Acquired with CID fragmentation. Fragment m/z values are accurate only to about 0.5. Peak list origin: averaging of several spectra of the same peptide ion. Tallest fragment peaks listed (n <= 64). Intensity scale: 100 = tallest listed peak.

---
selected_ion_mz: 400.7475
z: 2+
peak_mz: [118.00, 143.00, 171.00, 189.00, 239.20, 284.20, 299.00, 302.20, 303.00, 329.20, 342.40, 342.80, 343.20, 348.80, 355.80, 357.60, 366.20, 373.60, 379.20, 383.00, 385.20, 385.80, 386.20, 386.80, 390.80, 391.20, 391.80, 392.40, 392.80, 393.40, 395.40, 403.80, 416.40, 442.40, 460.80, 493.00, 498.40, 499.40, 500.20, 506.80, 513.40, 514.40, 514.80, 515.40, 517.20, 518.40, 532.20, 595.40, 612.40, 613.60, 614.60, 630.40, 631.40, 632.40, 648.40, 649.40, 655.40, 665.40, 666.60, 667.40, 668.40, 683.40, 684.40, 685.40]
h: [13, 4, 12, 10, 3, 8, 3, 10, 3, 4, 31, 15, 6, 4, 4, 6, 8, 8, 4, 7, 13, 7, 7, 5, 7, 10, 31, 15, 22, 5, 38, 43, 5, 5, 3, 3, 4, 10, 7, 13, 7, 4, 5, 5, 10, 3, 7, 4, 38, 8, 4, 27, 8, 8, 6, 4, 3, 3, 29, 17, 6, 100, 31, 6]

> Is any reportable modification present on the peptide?
Modifications to report: none.

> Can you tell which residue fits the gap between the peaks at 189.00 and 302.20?
With a residue mass of 113.08, leucine or isoleucine (L/I) matches the gap of 113.20.

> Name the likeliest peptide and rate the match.
AVITNLAV [very high]

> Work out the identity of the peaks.
- 118.00: y1
- 143.00: a2
- 171.00: b2
- 189.00: y2
- 284.20: b3
- 302.20: y3
- 385.20: b4
- 391.80: prec-H2O 2+
- 499.40: b5
- 517.20: y5
- 595.40: b6-NH3
- 612.40: b6
- 613.60: b6 isotope
- 630.40: y6
- 631.40: y6 isotope
- 665.40: b7-H2O
- 683.40: b7
- 684.40: b7 isotope

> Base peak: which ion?
For m/z 683.40, the assignment is b7: the first 7 residues (AVITNLA), charge 1+.

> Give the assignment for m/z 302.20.
m/z 302.20 is assigned as y3, that is, the last 3 residues (LAV), charge 1+.

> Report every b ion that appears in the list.
b2, b3, b4, b5, b6 and b7.